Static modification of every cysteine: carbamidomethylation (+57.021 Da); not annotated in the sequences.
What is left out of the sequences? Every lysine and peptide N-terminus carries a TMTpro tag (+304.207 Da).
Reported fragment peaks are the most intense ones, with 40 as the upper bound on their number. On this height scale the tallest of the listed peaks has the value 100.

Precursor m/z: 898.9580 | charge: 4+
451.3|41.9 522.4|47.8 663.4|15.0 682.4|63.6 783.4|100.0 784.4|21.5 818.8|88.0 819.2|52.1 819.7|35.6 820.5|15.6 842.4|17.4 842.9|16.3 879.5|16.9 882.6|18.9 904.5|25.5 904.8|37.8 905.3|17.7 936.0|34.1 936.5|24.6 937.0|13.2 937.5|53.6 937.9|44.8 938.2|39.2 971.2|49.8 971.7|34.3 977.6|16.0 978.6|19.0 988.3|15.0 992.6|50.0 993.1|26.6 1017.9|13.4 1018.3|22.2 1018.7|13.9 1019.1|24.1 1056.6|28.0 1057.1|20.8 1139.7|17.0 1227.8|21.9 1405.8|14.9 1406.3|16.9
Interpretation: TPGAVNACHISCNALLQDNIADAVTCAK
Match confidence: 0.90
Mods: only the fixed ones
Elemental formula: C138[13C]14H252N40[15N]4O49S3
Precursor mass error: -1.8 ppm
Matched intensity: 41%
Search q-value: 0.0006
Protein match: Lysozyme C (LYZ, P30201)
Species: Macaca mulatta
Order not shown by the fragments: T1-A4, V5-I10, S11-A14, D18-I20, A21-A23
Marked peaks:
| m/z | ion |
|---|---|
| 451.3 | y1 |
| 522.4 | y2 |
| 663.4 | b10^2 |
| 682.4 | y3 |
| 783.4 | y4 |
| 784.4 | y4 iso1 |
| 879.5 | b14^2 |
| 882.6 | y5 |
| 936.0 | b15^2 |
| 988.3 | y24^3 |
| 992.6 | b16^2 |
| 1056.6 | b17^2 |
| 1139.7 | y8 |
| 1227.8 | b20^2 |
| 1405.8 | b24^2 |

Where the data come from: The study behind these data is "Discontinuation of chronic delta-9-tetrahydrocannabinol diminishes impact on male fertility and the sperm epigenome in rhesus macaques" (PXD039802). Organism: Macaca mulatta. Sample details: run type: fraction series; material: seminal fluid; mixed conditions: pre-THC, moderate THC, heavy THC and post-discontinuation samples plus pooled reference. Digestion was done with trypsin. Acquisition instrument: Orbitrap Fusion. Fragment tolerance: 0.5 m/z.